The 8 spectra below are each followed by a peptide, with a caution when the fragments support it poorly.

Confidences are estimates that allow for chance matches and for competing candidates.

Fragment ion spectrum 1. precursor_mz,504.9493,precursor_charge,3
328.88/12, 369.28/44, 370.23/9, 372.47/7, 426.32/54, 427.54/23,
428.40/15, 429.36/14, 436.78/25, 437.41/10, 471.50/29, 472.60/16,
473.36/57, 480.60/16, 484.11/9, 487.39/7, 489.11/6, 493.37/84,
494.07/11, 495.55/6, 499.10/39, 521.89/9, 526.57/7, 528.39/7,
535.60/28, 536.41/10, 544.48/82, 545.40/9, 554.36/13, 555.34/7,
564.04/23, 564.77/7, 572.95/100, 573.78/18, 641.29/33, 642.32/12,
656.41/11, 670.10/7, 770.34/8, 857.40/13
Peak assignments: y3 +PPR at 369.28, y4 +G at 426.32, y5 +Q at 554.36, y6 +S at 641.29, y7 +E at 770.34, y8 +S at 857.40, y9^2 +Q at 493.37, y10^2 +G at 521.89, b3 +K(tmt)LG at 528.39, b4 +Q at 656.41, b4^2 at 328.88, b5^2 +S at 372.47, b6^2 +E at 436.78, b7^2 +S at 480.60, b8^2 +Q at 544.48, b9^2 +G at 572.95, b11^2 +PP at 670.10, b9-18^2 at 564.04, b2 or b7-18^2 at 471.50, p-18^3 at 499.10, y3 13C at 370.23, y6 13C at 642.32
Ranked matches:
1. K(tmt)LGQSESQGPPR (90%)
2. (tmt)-KLGQSESQGPPR (5%)
Precursor mass error: +0.1 ppm | Residues whose order the peaks leave open: K1-L2

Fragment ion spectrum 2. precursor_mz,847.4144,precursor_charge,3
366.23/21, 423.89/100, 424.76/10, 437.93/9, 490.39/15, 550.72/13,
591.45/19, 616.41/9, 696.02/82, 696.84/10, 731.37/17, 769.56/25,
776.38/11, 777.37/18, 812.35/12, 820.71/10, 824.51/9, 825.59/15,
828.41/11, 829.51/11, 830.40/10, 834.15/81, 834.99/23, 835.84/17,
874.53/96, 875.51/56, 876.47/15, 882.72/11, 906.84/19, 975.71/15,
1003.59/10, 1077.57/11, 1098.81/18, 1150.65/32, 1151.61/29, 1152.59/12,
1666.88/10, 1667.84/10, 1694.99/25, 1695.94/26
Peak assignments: y2 +NK(tmt) at 490.39, y3 +T at 591.45, y4 +W at 777.37, y5 +P at 874.53, y5^2 at 437.93, y6 +E at 1003.59, y7 +F at 1150.65, y13 at 1694.99, y17^2 at 1098.81, b3 +(tmt)-DRD at 616.41, b4 +D at 731.37, b4^2 at 366.23, b5^2 +N(deam) at 423.89, b11^2 at 696.02, b12^2 +F at 769.56, b13 +E at 1666.88, b13^2 at 834.15, b14^2 +P at 882.72, b15^2 +W at 975.71, b5-18 at 828.41, y5 13C at 875.51, y7 13C at 1151.61, b13 13C at 1667.84, y13 13C at 1695.94
Ranked matches:
1. (tmt)-DRDDN(deam)SVVGSDFEPWTNK(tmt) (95%)
Precursor mass error: -0.7 ppm | Residues whose order the peaks leave open: R2-D3, S6-D11, N17-K18

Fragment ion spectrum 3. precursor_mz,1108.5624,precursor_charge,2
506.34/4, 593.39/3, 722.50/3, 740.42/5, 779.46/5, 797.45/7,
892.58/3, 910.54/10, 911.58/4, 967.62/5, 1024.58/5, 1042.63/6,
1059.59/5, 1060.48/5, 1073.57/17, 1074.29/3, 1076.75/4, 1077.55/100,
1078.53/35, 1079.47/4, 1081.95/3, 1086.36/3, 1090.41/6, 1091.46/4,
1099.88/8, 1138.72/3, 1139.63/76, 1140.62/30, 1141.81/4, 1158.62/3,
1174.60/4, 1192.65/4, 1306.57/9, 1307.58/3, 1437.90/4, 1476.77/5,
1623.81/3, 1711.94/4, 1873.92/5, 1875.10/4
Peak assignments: y11 at 1077.55, y12 +N(deam) at 1192.65, y14 +GG at 1306.57, y17 +FGL at 1623.81, y19 +YS at 1873.92, b2 +(tmt)-IY at 506.34, b3 +S at 593.39, b4 +F at 740.42, b5 +G at 797.45, b6 +L at 910.54, b7 +G at 967.62, b8 +G at 1024.58, b9 +N(deam) at 1139.63, b12 +GQL at 1437.90, y11-18 at 1059.59, y12-18 at 1174.60, a16 at 1711.94, b6 13C at 911.58, y11 13C at 1078.53, b9 13C at 1140.62, y19 13C at 1875.10
Ranked matches:
1. (tmt)-IYSFGLGGN(deam)GQLGTGSTSNR (98%)
Precursor mass error: +1.4 ppm | Residues whose order the peaks leave open: G10-L12, G13-R20

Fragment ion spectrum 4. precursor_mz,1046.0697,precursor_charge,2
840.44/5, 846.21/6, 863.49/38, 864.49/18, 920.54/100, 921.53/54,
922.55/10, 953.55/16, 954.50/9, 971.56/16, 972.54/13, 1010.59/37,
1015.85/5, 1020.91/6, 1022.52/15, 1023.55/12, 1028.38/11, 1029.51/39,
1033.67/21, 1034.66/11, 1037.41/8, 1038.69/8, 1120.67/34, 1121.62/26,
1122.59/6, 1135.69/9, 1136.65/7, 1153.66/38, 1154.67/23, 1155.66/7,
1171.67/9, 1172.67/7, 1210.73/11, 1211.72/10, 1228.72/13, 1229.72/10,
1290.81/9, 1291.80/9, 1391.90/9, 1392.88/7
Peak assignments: y5 at 863.49, y6 +G at 920.54, y7 +I at 1033.67, y8 +S at 1120.67, y10 +GL at 1290.81, y11 +T at 1391.90, y14^2 +EGL at 846.21, b9 at 971.56, b11 +SI at 1171.67, b12 +G at 1228.72, b8-18 at 840.44, b9-18 at 953.55, b11-18 at 1153.66, b12-18 at 1210.73, y5 13C at 864.49, y6 13C at 921.53, b9-18 13C at 954.50, y7 13C at 1034.66, y8 13C at 1121.62, b11-18 13C at 1154.67, b11 13C at 1172.67, b12-18 13C at 1211.72, b12 13C at 1229.72, y10 13C at 1291.80, y11 13C at 1392.88
Ranked matches:
1. TWIEGLTGLSIGPDFQK(tmt) (90%)
Precursor mass error: -0.1 ppm | Residues whose order the peaks leave open: T1-I3, E4-L6, G8-L9, P13-K17

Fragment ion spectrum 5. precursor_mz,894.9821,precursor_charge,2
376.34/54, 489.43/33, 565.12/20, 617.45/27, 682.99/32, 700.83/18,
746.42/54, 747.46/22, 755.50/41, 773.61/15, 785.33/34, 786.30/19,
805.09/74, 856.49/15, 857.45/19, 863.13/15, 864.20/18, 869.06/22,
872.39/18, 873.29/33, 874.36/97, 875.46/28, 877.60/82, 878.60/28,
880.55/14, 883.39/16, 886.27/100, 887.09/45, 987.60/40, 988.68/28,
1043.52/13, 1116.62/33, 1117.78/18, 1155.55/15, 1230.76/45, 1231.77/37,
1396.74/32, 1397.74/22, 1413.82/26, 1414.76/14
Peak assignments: y1 +K(tmt) at 376.34, y2 +L at 489.43, y3 +Q at 617.45, y4 +E at 746.42, y5 +Q at 874.36, y6 +L at 987.60, y7 +E at 1116.62, y8 +N at 1230.76, y11^2 +TTL at 773.61, b9 at 1043.52, b12 +EQL at 1413.82, y5-18 at 856.49, y5-17 at 857.45, b7-17 at 785.33, b10-17 at 1155.55, p-18^2 at 886.27, y4 13C at 747.46, b7-17 13C at 786.30, y5 13C at 875.46, y6 13C at 988.68, y7 13C at 1117.78, y8 13C at 1231.77, b12 13C at 1414.76
Ranked matches:
1. QDTTLNELQEQLK(tmt) (99%)
Precursor mass error: +1.6 ppm | Residues whose order the peaks leave open: Q1-D2, T3-L5

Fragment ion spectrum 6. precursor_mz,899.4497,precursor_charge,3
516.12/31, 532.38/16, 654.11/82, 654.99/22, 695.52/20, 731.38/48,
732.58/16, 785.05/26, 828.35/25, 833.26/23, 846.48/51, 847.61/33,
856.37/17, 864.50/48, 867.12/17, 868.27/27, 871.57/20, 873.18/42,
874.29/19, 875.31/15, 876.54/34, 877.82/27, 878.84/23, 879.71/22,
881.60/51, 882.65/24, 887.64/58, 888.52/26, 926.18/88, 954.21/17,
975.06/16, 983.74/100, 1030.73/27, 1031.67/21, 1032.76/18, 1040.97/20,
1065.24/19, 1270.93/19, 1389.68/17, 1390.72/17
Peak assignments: y2 +K(tmt)R at 532.38, y15^2 at 983.74, y16^2 +D at 1040.97, y18^3 +RD at 785.05, b4 at 731.38, b11 at 1389.68, b11^2 at 695.52, b5-17 at 828.35, b14-18^2 at 873.18, b7^2 or y6^2 at 516.12, b13^2 or y12^2 at 833.26, b4 13C at 732.58, b11 13C at 1390.72
Ranked matches:
1. (tmt)-DRDDNSVVGSDFEPWTN(deam)K(tmt)R (70%)
2. (tmt)-DRDDN(deam)SVVGSDFEPWTNK(tmt)R (15%)

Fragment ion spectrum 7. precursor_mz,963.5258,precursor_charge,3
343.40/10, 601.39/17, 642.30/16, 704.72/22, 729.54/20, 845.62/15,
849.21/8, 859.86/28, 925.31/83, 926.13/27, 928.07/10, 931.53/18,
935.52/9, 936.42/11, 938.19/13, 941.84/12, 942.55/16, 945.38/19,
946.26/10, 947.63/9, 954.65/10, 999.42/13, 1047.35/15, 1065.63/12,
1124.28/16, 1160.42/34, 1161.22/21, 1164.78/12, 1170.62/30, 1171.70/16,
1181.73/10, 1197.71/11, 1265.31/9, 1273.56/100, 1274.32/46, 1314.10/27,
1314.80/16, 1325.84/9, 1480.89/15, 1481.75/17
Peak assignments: y6 at 642.30, y12 at 1170.62, y15 +PNV at 1480.89, y19^2 at 1047.35, y21^2 +PE at 1160.42, y23^2 +PE at 1273.56, y23^3 at 849.21, b1 +(tmt)-I at 343.40, b9^2 at 704.72, b12^2 +PNV at 859.86, b22^2 at 1314.10, y12 13C at 1171.70, y15 13C at 1481.75
Ranked matches:
1. (tmt)-IPEPESPAK(tmt)PNVPTASTAPPADSR at M+1 (70%)
2. (tmt)-IPEPESPAK(tmt)PN(deam)VPTASTAPPADSR (10%)

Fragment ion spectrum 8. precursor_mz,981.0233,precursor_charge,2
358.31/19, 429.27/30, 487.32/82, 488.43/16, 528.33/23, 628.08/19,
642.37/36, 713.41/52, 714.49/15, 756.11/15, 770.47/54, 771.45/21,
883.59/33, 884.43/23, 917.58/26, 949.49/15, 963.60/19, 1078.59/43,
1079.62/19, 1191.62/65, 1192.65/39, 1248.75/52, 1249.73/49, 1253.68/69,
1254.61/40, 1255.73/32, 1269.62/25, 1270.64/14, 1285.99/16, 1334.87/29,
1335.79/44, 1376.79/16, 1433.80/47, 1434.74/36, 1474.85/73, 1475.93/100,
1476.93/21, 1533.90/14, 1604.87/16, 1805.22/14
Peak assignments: y5 at 487.32, y9 at 883.59, y12 +PPN at 1191.62, y13 +G at 1248.75, y15 +GA at 1376.79, y16 +G at 1433.80, b1 +(tmt)-Q at 358.31, b2 +A at 429.27, b3 +V at 528.33, b5 +GG at 642.37, b6 +A at 713.41, b7 +G at 770.47, b10 +PPN at 1078.59, b14 at 1474.85, y5 13C at 488.43, b6 13C at 714.49, b7 13C at 771.45, y9 13C at 884.43, b10 13C at 1079.62, y12 13C at 1192.65, y13 13C at 1249.73, y16 13C at 1434.74
Ranked matches:
1. (tmt)-QAVGGAGPPNPAIN(deam)GSAPR (98%)
Precursor mass error: -0.4 ppm | Residues whose order the peaks leave open: P8-N10, P11-N14, G15-R19

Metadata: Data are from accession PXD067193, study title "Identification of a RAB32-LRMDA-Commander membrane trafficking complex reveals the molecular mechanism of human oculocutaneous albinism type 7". The sample originates from Homo sapiens. Recorded for this sample: material: GFP-trap pulldown from cultured cells; treatment: GFP-trap pull-down; method: TMT 10plex, high-pH fractionated, SPS-MS3, Proteome Discoverer result file. Cleavage enzyme: trypsin. The fragments were produced by CID. MS2 resolution: low (0.5 m/z tolerance).